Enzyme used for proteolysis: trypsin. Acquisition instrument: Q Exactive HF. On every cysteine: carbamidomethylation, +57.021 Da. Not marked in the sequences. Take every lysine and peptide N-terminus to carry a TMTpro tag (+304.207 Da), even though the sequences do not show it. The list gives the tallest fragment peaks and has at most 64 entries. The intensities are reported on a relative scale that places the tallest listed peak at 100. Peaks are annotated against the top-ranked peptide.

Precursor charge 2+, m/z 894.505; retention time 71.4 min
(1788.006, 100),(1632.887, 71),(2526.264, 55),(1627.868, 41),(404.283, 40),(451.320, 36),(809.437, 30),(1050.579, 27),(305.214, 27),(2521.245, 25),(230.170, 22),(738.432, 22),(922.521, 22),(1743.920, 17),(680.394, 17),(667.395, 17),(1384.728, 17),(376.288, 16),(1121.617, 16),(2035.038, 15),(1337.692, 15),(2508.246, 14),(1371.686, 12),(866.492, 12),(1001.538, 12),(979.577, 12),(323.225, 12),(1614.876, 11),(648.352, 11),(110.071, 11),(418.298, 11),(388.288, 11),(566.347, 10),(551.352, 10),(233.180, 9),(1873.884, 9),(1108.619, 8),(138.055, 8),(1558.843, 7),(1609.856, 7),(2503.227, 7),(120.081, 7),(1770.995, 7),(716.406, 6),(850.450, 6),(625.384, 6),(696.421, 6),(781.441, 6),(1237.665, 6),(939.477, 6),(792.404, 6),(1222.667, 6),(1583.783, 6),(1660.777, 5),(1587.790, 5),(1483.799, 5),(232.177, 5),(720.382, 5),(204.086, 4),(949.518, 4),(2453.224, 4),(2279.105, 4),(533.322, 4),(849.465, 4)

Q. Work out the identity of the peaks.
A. 451.320 = y(1); 566.347 = y(2); 667.395 = y(3); 738.432 = y(4); 866.492 = y(5); 979.577 = y(6); 1108.619 = y(7); 1237.665 = y(8); 1384.728 = y(9); 404.283 = b(1); 551.352 = b(2); 680.394 = b(3); 809.437 = b(4); 922.521 = b(5); 1050.579 = b(6); 1121.617 = b(7); 1222.667 = b(8); 1337.692 = b(9); 849.465 = y(5)-NH3; 376.288 = a(1); 781.441 = a(4); 1788.006 = p; 120.081 = immonium F; 305.214 = tag ion

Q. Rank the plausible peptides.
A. VFEELQATDK [very high]